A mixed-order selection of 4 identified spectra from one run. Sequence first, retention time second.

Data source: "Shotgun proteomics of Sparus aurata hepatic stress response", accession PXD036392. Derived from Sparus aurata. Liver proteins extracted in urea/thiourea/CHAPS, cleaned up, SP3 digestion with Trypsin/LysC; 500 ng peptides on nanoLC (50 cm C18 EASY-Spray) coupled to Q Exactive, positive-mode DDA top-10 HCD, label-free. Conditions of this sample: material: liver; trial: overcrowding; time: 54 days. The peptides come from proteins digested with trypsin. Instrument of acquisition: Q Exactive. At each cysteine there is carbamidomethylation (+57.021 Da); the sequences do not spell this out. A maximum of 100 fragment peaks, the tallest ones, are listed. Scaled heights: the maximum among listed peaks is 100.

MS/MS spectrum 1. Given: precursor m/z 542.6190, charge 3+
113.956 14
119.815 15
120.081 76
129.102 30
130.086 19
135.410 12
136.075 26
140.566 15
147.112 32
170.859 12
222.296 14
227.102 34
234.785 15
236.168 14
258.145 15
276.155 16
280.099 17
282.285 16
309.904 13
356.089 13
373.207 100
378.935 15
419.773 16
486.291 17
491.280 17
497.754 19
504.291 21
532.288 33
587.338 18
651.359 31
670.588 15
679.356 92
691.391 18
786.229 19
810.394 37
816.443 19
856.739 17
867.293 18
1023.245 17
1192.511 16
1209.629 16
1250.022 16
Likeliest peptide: DRFLFMTQTLPEK
Reliability: confident, 99%
Marked peaks: 147.112: y1, 276.155: y2, 373.207: y3, 486.291: y4, 587.338: y5, 816.443: y7, 532.288: b4, 679.356: b5, 810.394: b6, 129.102: y1-H2O, 130.086: y1-NH3, 258.145: y2-H2O, 504.291: a4, 651.359: a5, 227.102: int(PE), 120.081: immonium F
Eluted at 98.9 min

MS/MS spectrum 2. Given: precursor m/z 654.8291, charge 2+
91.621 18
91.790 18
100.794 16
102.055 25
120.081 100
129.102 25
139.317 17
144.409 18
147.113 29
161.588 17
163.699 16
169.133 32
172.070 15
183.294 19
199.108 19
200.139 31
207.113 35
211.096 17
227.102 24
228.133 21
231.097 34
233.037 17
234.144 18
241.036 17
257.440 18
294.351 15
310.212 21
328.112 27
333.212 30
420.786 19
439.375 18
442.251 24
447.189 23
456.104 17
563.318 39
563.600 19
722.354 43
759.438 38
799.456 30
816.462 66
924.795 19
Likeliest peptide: EESFGPVMVVSK
Reliability: confident, 99%
Marked peaks: 147.113: y1, 234.144: y2, 333.212: y3, 563.318: y5, 759.438: y7, 816.462: y8, 129.102: y1-H2O, 328.112: b3-H2O, 102.055: a1, 231.097: a2, 120.081: immonium F
Eluted at 82.6 min

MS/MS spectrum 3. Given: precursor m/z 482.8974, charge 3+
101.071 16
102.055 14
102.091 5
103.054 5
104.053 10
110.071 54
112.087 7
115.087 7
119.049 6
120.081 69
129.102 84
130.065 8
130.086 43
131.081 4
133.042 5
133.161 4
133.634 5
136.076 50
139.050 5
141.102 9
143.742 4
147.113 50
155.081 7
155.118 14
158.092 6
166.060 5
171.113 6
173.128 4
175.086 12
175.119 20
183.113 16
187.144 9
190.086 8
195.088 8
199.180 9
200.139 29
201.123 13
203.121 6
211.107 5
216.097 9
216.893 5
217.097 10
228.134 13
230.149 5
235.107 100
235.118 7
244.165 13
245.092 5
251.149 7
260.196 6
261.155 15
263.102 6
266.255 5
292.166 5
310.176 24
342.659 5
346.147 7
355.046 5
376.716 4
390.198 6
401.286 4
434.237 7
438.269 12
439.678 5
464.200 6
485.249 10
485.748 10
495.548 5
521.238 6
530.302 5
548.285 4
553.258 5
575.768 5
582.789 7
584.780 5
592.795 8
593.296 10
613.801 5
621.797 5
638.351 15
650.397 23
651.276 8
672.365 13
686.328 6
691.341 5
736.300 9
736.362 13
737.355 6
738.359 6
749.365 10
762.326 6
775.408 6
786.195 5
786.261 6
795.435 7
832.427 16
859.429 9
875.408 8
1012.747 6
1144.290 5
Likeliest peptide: DFNTHGHSGALYK
Reliability: confident, 99%
Marked peaks: 147.113: y1, 310.176: y2, 638.351: y6, 775.408: y7, 832.427: y8, 485.249: y9++, 592.795: y11++, 263.102: b2, 129.102: y1-H2O, 130.086: y1-NH3, 292.166: y2-H2O, 245.092: b2-H2O, 439.678: b8-H2O++, 235.107: a2, 216.097: int(SGA), 110.071: immonium H, 120.081: immonium F, 136.076: immonium Y, 485.748: y9++ isotope, 593.296: y11++ isotope
Eluted at 25.0 min

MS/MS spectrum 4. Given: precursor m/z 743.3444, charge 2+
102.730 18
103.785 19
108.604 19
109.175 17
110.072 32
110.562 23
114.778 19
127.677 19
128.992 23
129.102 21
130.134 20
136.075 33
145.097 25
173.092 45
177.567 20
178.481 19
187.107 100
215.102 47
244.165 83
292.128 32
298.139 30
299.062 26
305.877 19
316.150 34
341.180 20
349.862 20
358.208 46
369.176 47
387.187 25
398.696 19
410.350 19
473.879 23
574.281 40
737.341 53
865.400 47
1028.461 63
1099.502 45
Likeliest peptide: DVTAAYQYSENPK
Reliability: confident, 99%
Marked peaks: 244.165: y2, 358.208: y3, 574.281: y5, 737.341: y6, 369.176: y6++, 865.400: y7, 1028.461: y8, 1099.502: y9, 215.102: b2, 316.150: b3, 387.187: b4, 129.102: y1-H2O, 341.180: y3-NH3, 298.139: b3-H2O, 187.107: a2, 145.097: int(TA-CO), 173.092: int(TA), 292.128: int(YQ), 136.075: immonium Y
Eluted at 48.3 min